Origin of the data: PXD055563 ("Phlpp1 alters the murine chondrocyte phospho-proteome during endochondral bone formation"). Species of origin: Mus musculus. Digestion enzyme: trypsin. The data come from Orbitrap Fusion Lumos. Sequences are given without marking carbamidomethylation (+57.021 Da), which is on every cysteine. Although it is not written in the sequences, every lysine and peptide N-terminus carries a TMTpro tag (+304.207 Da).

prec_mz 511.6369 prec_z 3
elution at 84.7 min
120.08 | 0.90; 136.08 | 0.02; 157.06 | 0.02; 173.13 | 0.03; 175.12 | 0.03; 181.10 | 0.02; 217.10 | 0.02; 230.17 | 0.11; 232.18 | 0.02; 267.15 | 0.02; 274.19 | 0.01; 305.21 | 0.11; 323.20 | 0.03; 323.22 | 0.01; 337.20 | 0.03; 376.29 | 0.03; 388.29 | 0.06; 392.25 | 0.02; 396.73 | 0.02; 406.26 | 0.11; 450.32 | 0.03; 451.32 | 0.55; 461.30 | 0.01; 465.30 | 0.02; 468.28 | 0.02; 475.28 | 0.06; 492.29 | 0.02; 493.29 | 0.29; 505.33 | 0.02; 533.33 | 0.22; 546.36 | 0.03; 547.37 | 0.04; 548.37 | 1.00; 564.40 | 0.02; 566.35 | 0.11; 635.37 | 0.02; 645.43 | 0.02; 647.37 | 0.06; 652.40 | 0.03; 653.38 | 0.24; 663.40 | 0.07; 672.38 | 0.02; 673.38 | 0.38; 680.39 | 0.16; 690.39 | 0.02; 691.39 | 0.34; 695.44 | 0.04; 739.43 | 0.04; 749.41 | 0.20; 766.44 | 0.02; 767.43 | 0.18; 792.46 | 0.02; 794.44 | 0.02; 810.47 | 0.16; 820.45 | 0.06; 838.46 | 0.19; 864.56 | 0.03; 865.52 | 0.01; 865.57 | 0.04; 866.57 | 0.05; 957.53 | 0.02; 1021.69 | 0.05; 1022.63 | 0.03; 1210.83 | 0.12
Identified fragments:
ion	m/z
y1 +K	451.32
y2 +P	548.37
y3 +F	695.44
b1 +T	406.26
b2 +S	493.29
b4 +PT	691.39
b5 +F	838.46
b2-H2O	475.28
b4-H2O	673.38
b5-H2O	820.45
a2	465.30
a4	663.40
a5	810.47
F immonium	120.08
intact tag	305.21
First choice: TSPTFFPK, confident
Modified residues: only the fixed ones | Formula: C61[13C]14H115N11[15N]4O18 | Monoisotopic mass: 1531.8896 Da | Precursor mass error: -0.4 ppm | Cleavages seen: 6 of 7 | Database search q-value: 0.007 | Source protein: Lysosomal alpha-glucosidase (Gaa, P70699) | Residues the ladder does not order: P3-T4